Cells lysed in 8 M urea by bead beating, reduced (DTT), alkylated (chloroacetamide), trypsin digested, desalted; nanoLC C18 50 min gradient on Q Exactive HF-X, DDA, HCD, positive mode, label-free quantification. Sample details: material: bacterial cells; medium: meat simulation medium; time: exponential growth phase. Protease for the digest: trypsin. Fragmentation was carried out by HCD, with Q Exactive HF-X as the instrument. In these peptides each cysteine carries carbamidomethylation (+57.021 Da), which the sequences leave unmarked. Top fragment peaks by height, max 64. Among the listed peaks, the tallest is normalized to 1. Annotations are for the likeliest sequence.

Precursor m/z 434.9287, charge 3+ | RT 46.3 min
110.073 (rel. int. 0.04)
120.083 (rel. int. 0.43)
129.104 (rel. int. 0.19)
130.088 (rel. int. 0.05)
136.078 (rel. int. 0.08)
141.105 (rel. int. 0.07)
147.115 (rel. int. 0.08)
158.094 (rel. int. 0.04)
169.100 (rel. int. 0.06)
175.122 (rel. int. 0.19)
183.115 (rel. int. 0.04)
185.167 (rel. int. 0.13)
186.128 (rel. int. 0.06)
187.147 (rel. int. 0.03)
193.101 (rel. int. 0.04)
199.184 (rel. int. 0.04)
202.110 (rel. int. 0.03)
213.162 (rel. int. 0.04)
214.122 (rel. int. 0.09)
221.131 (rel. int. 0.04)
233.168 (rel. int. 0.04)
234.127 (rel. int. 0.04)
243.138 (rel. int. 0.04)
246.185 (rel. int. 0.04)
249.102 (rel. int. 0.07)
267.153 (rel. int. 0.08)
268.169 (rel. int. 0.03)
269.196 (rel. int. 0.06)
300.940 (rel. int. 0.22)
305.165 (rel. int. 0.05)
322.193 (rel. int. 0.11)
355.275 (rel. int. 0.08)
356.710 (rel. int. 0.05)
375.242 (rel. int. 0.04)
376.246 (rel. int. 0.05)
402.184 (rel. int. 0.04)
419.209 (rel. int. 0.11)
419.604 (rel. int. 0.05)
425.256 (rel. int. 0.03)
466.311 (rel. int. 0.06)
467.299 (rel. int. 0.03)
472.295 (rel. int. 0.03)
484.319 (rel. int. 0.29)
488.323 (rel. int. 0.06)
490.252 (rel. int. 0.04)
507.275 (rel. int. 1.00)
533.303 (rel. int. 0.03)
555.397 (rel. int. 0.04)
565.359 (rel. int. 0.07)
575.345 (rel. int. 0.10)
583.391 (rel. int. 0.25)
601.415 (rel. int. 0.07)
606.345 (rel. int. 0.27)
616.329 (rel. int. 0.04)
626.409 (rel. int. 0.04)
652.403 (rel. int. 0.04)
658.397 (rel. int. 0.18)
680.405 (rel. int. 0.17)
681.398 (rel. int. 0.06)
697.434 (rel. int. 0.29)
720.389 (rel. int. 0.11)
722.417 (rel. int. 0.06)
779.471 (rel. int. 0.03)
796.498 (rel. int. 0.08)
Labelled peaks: 175.12 y1, 322.19 y2, 507.28 y4, 606.35 y5, 720.39 y6, 355.28 b3, 484.32 b4, 583.39 b5, 697.43 b6, 796.50 b7, 158.09 y1-NH3, 305.17 y2-NH3, 419.21 y3-NH3, 490.25 y4-NH3, 466.31 b4-H2O, 680.41 b6-NH3, 779.47 b7-NH3, 555.40 a5, 186.13 int VN-CO, 214.12 int VN, 243.14 int LE, 120.08 imm(F)
Candidate: KLLEVNVANFR (confidence 0.99)
Formula: C59H99N17O16; Monoisotopic mass: 1301.7456 Da; Explained intensity: 59%; Bonds covered: 7 of 10; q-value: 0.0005; Protein: tRNA (guanine-N(1)-)-methyltransferase (trmD, A0A7Z8CY75); Residues: 29-39; Protein's organism: Carnobacterium divergens; Neutral mass: 1301.764 Da